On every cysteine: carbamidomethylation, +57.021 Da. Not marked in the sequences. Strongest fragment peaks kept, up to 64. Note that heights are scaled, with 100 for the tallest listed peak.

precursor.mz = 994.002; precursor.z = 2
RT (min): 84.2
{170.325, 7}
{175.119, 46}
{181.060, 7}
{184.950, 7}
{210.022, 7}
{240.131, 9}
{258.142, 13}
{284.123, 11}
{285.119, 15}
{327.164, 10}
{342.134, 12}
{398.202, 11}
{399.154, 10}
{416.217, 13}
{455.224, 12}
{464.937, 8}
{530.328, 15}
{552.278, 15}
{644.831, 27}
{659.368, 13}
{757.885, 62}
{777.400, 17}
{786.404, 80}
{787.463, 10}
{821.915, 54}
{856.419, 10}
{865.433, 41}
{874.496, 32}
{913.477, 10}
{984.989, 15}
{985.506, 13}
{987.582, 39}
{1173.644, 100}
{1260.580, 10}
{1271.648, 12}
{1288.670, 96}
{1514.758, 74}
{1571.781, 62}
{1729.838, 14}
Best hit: SGLSAGPEN(deam)GELSKEELIR, almost certain
Modified residues: deamidation on N9; Elemental formula: C83H139N23O33; Source protein: Signal recognition particle receptor subunit alpha (Srpra, Q9DBG7); Location: 192-210; Order taken from the database: S1-L3, P7-E8, G10-E11, E16-I18
Explained peaks:
  175.12 y1
  240.13 b3-H2O
  258.14 b3
  284.12 int(GPE)
  327.16 b4-H2O
  398.20 b5-H2O
  416.22 b5
  455.22 b6-H2O
  530.33 y4
  552.28 b7-H2O
  644.83 y11^2
  659.37 y5
  757.89 y13^2
  777.40 y14-H2O^2
  786.40 y14^2
  787.46 y6
  821.92 y15^2
  856.42 y16-H2O^2
  865.43 y16^2
  874.50 y7
  984.99 precursor-H2O^2
  987.58 y8
  1173.64 y10
  1271.65 y11-NH3
  1288.67 y11
  1514.76 y13
  1571.78 y14
  1729.84 y16

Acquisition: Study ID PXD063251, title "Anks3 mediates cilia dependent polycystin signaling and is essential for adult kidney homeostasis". Source organism: Mus musculus. Experimental condition: strain: Pkd1 flox/flox; Pax8rtTA; TetOCre; material: primary kidney cell culture; extract: anti-Anks3 immunoprecipitate, 75 kDa gel band. Protein cleavage by trypsin. Acquisition was done on Q Exactive Plus.